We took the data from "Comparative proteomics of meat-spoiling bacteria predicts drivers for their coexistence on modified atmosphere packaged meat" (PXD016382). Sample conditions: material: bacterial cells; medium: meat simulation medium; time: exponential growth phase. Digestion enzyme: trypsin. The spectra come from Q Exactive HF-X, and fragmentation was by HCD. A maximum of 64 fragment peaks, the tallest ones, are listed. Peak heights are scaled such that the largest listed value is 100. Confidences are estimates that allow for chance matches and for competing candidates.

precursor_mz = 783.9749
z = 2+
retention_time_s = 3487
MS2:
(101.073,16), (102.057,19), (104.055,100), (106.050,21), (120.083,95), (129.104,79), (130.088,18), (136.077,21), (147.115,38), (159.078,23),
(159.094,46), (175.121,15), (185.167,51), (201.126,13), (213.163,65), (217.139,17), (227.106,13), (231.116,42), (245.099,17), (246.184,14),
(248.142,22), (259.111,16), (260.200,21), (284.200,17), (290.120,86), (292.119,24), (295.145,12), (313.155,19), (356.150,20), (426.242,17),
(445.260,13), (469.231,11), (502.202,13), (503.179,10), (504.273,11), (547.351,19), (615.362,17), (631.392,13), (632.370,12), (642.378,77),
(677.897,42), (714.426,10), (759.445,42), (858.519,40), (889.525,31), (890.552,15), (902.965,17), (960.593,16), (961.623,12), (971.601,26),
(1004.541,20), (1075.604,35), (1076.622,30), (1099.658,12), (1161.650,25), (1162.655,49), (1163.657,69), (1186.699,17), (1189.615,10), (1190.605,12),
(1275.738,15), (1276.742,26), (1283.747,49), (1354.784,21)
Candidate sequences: {"VIAPSQLVQETLIR": 0.50, "VIAPSQLVQETLLR": 0.50}
Mass alone cannot separate the I and L versions.
Precursor neutral mass: 1565.935 Da
Interpreted peaks for the first candidate:
101.073: Q immonium
102.057: E immonium
175.121: y1
185.167: a2
213.163: b2
284.200: b3
295.145: internal-PSQ-H2O
313.155: internal-PSQ
426.242: internal-PSQL
642.378: y11^2+
677.897: y12^2+
759.445: y6
858.519: y7
971.601: y8
1099.658: y9
1186.699: y10
1283.747: y11
1354.784: y12